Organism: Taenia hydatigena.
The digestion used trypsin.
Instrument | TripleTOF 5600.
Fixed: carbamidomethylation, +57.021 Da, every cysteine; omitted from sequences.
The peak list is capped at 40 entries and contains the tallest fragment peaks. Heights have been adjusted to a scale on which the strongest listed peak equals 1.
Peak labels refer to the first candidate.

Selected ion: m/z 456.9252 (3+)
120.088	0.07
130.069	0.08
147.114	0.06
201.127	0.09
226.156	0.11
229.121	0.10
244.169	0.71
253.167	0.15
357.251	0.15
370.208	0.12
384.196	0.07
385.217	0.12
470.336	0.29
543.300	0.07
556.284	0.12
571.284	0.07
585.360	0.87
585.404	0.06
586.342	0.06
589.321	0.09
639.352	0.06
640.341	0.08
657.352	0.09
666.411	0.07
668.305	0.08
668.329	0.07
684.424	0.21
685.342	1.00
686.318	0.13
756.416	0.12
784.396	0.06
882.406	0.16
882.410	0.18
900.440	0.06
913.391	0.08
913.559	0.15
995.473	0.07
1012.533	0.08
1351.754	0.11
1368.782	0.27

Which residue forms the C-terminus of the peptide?
It is lysine (K).

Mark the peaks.
y1+ = 147.114, y2-H2O+ = 226.156, y2+ = 244.169, b2-NH3+ = 253.167, y3+ = 357.251, b6-NH3++ = 384.196, b3+ = 385.217, y4+ = 470.336, y5+ = 585.360, a5+ = 657.352, y6-H2O+ = 666.411, b5-NH3+ = 668.305, y6+ = 684.424, b5+ = 685.342, a6+ = 756.416, b6+ = 784.396, b7-NH3+ = 882.410, b8+ = 1012.533

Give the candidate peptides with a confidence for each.
LRDWNVDLIPK
Estimated confidence: 0.99

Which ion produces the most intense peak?
At m/z 685.342 the ion is b5+, which denotes the first 5 residues (LRDWN), charge 1+.

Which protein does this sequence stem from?
Rab GDP dissociation inhibitor (TcWFU_000629, A0ABR4QNE8, Taenia crassiceps), residues 69 to 79 (shared; other genes: 1).